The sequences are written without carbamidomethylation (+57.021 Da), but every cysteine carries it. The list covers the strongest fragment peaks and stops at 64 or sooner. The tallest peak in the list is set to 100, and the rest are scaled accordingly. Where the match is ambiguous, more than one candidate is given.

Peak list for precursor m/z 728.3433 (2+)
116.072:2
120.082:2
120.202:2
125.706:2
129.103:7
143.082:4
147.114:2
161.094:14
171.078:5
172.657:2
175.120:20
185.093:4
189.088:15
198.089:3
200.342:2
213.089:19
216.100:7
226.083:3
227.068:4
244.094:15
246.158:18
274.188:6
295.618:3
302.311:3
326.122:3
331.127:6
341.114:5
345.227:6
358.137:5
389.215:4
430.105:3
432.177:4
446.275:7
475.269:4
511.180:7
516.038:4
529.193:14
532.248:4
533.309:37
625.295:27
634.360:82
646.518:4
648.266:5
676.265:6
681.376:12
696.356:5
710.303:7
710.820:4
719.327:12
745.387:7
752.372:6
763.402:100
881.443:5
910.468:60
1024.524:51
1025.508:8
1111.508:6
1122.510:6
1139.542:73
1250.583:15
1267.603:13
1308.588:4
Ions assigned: y1 (175.120); y2 (246.158); y3 (345.227); y4 (446.275); y5 (533.309); y6 (634.360); y7 (763.402); y8 (910.468); y9 (1024.524); y10 (1139.542); y11 (1267.603); b2 (189.088); b4 (432.177); y7-H2O (745.387); y10-NH3 (1122.510); y11-NH3 (1250.583); y11-H2O^2 (625.295); b2-H2O (171.078); b5-NH3 (529.193); b6-NH3 (676.265); a2 (161.094); int. SQ-H2O (198.089); int. SQ (216.100); int. QD (244.094); int. SQD (331.127); int. QDN (358.137); imm(F) (120.082)
Peptide call: TSQDNFETSTVAR
Conf.: secure
Precursor error: +5.7 ppm
Protein match: MORC family CW-type zinc finger protein 4 (MORC4, Q8TE76)

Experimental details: Origin (species): Homo sapiens. Digest: trypsin. Frag. method: HCD.